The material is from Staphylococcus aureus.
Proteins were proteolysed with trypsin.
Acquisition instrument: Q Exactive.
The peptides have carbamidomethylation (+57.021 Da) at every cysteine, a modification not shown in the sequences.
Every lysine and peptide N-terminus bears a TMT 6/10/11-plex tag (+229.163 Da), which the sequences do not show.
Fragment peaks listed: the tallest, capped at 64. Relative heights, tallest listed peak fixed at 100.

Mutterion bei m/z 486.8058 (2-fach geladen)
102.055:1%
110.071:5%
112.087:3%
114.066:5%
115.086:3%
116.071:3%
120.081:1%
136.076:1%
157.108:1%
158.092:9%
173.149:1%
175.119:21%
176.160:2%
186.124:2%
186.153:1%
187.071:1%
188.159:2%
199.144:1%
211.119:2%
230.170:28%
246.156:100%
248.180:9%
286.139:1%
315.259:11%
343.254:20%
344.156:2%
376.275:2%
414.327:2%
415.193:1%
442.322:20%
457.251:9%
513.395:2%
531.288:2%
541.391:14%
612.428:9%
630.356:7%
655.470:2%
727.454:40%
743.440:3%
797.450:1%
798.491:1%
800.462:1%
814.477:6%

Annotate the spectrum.
112.087 imm. R-NH3, 157.108 y1-H2O, 158.092 y1-NH3, 175.119 y1, 187.071 int AD, 199.144 int VV, 230.170 whole tag, 246.156 y2, 286.139 int VAD, 315.259 a1, 343.254 b1, 344.156 y3-NH3, 414.327 a2, 415.193 y4-NH3, 442.322 b2, 513.395 a3, 531.288 y5, 541.391 b3, 612.428 b4, 630.356 y6, 727.454 b5, 798.491 b6

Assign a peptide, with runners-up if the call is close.
IVVADAR
Certainty: 0.99

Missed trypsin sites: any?
No, none.

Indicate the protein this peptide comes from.
Small ribosomal subunit protein bS16 (rpsP, P66439), residues 20 to 26.

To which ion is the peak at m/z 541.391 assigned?
m/z 541.391 corresponds to b3, i.e. the first 3 residues (IVV), charge 1+.